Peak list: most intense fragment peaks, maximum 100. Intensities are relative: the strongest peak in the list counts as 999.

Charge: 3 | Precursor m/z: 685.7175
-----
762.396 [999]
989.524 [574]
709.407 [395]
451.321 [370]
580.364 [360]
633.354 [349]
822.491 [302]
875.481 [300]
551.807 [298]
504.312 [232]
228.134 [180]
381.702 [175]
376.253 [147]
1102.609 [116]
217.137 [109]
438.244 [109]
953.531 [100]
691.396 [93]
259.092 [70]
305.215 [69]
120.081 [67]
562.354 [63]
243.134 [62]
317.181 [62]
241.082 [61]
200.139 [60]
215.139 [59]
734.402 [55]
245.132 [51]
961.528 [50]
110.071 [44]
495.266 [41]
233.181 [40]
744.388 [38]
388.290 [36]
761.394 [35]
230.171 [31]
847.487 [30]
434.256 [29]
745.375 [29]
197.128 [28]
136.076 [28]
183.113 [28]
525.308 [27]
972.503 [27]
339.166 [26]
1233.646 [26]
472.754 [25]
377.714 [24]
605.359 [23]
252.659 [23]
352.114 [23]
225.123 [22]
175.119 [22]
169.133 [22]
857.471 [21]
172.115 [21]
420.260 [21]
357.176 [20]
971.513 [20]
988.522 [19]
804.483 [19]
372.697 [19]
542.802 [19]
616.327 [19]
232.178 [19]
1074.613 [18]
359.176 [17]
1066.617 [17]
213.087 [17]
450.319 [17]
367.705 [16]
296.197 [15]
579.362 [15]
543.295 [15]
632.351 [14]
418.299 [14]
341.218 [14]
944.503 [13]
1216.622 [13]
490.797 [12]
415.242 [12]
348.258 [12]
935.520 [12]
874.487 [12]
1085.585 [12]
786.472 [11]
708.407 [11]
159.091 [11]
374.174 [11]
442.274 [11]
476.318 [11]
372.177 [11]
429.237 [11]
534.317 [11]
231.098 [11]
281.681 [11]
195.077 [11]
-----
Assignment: [+304.2071]-AQEELNLMLEEK[+304.2071] [almost certain]
Mods: a TMTpro tag on the N-terminus and a TMTpro tag on K12 | Molecular formula: C77[13C]14H153N17[15N]4O29S | Theoretical neutral mass: 2054.1215 Da | Measured neutral mass: 2054.131 Da | Order taken from the database: none
Annotated peaks: 200.139 internal-LN-CO; 215.139 internal-EL-CO; 217.137 internal-LM-CO; 225.123 internal-EL-H2O; 228.134 internal-LN; 231.098 internal-EE-CO; 241.082 internal-EE-H2O; 243.134 internal-EL; 245.132 internal-LM; 259.092 internal-EE; 281.681 y2-H2O++; 305.215 tag ion; 339.166 internal-ELN-H2O; 341.218 internal-LNL; 348.258 a1; 357.176 internal-ELN; 359.176 internal-NLM; 372.177 internal-EEL; 374.174 internal-MLE; 376.253 b1; 451.321 y1; 476.318 a2; 504.312 b2; 562.354 y2-H2O; 580.364 y2; 605.359 a3; 616.327 b3-NH3; 633.354 b3; 691.396 y3-H2O; 709.407 y3; 734.402 a4; 744.388 b4-H2O; 745.375 b4-NH3; 762.396 b4; 804.483 y4-H2O; 822.491 y4; 847.487 a5; 857.471 b5-H2O; 875.481 b5; 935.520 y5-H2O; 953.531 y5; 961.528 a6; 971.513 b6-H2O; 972.503 b6-NH3; 989.524 b6; 1066.617 y6; 1074.613 a7; 1085.585 b7-NH3; 1102.609 b7; 1216.622 b8-NH3; 1233.646 b8

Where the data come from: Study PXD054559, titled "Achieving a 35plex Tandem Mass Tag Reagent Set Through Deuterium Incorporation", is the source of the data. The sample comes from Homo sapiens. Sample conditions: material: cells. Proteins were digested with trypsin. Fragmentation was done with HCD.